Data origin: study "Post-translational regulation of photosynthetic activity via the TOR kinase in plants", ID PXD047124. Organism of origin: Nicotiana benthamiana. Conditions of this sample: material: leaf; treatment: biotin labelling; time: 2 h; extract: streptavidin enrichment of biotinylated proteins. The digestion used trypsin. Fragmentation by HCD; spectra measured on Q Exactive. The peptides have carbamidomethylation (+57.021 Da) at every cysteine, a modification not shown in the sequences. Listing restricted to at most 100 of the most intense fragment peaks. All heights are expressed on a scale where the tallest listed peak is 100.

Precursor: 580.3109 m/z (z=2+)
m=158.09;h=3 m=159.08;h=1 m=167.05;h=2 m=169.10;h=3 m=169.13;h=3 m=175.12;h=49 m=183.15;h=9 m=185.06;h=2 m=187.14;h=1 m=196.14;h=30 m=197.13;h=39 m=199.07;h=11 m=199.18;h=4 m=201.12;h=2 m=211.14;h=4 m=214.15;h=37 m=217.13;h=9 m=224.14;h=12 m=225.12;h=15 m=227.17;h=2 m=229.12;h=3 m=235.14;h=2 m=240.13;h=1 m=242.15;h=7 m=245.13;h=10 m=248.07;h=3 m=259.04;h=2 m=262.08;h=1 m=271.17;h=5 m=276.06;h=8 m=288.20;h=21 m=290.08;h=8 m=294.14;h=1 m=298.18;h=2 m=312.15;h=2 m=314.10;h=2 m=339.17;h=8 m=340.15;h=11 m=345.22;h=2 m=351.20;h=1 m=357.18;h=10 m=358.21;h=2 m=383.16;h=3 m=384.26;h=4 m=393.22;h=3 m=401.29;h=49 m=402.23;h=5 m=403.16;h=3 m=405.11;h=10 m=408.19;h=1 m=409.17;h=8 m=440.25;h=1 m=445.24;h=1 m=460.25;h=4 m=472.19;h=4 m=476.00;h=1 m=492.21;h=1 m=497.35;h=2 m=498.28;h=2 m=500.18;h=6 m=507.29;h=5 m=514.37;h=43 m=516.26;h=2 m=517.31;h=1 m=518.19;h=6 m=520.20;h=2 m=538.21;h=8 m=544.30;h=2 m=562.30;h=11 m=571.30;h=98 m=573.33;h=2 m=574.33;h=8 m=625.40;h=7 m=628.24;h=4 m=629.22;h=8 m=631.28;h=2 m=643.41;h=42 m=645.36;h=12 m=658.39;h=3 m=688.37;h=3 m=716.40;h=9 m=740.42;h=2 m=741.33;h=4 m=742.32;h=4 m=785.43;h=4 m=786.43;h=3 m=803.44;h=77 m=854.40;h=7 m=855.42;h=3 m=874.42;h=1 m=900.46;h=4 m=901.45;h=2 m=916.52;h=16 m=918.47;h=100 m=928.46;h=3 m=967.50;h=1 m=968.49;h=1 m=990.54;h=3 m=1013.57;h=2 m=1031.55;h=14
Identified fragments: 175.12 y1 +R; 288.20 y2 +I; 401.29 y3 +L; 514.37 y4 +I; 643.41 y5 +E; 803.44 y6 +C; 402.23 y6 2+; 918.47 y7 +D; 1031.55 y8 +L; 242.15 b2 +QL; 357.18 b3 +D; 158.09 y1-NH3; 271.17 y2-NH3; 384.26 y3-NH3; 497.35 y4-NH3; 625.40 y5-H2O; 785.43 y6-H2O; 393.22 y6-H2O 2+; 900.46 y7-H2O; 901.45 y7-NH3; 224.14 b2-H2O; 225.12 b2-NH3; 339.17 b3-H2O; 340.15 b3-NH3; 500.18 b4-NH3; 628.24 b5-H2O; 629.22 b5-NH3; 741.33 b6-H2O; 854.40 b7-H2O; 214.15 a2; 571.30 precursor-H2O 2+; 199.18 int(IL-CO); 201.12 int(LD-CO); 227.17 int(IL); 229.12 int(LD); 248.07 int(DC-CO); 262.08 int(CE-CO); 276.06 int(DC); 290.08 int(CE); 403.16 int(CEI); 405.11 int(DCE); 518.19 int(LDCE)
Putative peptide: QLDCEILIR (high)
Formula: C49H86N14O16S; Calculated monoisotopic mass: 1158.6067 Da; Precursor error: +0.5 ppm; Matched intensity: 72%; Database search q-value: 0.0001; Residues the ladder does not order: none